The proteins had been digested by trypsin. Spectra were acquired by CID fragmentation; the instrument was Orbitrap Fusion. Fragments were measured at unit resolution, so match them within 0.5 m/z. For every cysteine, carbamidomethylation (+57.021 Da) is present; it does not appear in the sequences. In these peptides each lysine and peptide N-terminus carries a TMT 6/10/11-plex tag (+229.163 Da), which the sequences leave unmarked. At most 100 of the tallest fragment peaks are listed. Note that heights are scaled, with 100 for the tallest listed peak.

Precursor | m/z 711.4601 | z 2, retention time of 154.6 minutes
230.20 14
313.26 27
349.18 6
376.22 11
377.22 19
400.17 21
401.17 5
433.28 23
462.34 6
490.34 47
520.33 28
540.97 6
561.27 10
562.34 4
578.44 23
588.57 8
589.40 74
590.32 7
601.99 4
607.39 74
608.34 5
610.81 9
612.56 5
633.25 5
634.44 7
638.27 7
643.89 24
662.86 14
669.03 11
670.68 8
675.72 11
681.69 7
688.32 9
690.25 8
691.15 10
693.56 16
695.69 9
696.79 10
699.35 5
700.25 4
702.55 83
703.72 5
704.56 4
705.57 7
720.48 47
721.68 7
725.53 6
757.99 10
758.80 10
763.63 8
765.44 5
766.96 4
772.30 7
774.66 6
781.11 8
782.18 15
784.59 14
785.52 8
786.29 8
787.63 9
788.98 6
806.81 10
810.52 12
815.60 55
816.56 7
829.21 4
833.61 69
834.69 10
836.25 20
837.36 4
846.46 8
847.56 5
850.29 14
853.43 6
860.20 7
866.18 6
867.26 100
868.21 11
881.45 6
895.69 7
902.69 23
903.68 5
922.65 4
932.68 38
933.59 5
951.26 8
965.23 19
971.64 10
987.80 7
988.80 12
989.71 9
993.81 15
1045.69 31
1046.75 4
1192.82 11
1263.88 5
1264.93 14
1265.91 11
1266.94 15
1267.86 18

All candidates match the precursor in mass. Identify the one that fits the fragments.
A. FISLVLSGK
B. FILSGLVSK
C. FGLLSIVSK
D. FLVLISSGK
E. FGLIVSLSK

Answer D: FLVLISSGK.

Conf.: very strong
Peak labels: 376.22 y1, 433.28 y2, 520.33 y3, 607.39 y4, 720.48 y5, 833.61 y6, 932.68 y7, 1045.69 y8, 377.22 b1, 490.34 b2, 589.40 b3, 815.60 b5, 902.69 b6, 971.64 b7-H2O, 349.18 a1, 462.34 a2, 787.63 a5, 608.34 y4 isotope, 721.68 y5 isotope, 834.69 y6 isotope, 903.68 b6 isotope, 933.59 y7 isotope